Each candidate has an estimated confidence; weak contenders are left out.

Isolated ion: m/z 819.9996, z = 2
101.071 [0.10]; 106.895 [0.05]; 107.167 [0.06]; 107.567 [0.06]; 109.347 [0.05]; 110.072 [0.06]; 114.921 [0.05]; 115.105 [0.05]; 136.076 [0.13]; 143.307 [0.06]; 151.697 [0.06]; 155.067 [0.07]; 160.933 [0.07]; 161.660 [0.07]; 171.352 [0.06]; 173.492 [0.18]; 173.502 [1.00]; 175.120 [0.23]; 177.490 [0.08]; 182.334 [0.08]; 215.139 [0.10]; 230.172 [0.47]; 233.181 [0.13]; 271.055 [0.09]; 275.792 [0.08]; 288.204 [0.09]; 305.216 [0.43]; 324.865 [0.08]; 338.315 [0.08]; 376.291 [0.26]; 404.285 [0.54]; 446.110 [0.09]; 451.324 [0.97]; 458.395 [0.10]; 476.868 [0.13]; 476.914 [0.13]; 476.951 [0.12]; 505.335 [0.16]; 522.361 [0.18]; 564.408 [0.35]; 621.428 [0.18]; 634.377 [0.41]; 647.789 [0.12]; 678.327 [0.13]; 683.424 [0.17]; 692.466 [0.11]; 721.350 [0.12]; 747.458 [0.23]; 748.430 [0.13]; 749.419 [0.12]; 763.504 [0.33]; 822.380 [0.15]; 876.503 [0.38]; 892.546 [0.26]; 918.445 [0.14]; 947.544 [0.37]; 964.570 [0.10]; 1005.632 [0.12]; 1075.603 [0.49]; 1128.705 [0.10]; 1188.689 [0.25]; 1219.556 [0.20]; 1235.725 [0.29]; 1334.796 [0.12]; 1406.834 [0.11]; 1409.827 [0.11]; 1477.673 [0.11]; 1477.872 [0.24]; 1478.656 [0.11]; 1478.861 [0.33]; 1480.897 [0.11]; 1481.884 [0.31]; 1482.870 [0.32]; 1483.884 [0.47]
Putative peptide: [TMTpro]-VTELEAQLK[TMTpro]
Match probability: 99%
Modifications: a TMTpro tag on the N-terminus and a TMTpro tag on K9
Chemical formula: C61[13C]14H129N13[15N]4O22
Monoisotopic mass: 1637.9849 Da
Mass error: -0.2 ppm
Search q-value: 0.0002
Species: Mus musculus
Residues whose order the peaks leave open: none
Interpreted peaks: 101.071 -> imm(Q) | 305.216 -> cleaved tag | 376.291 -> a1+ | 404.285 -> b1+ | 451.324 -> y1+ | 505.335 -> b2+ | 564.408 -> y2+ | 634.377 -> b3+ | 692.466 -> y3+ | 747.458 -> b4+ | 763.504 -> y4+ | 876.503 -> b5+ | 892.546 -> y5+ | 947.544 -> b6+ | 1005.632 -> y6+ | 1075.603 -> b7+ | 1188.689 -> b8+ | 1235.725 -> y8+

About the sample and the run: Species sampled: Mus musculus. Digestion of the proteins employed trypsin. Run on Orbitrap Fusion, fragmented with HCD.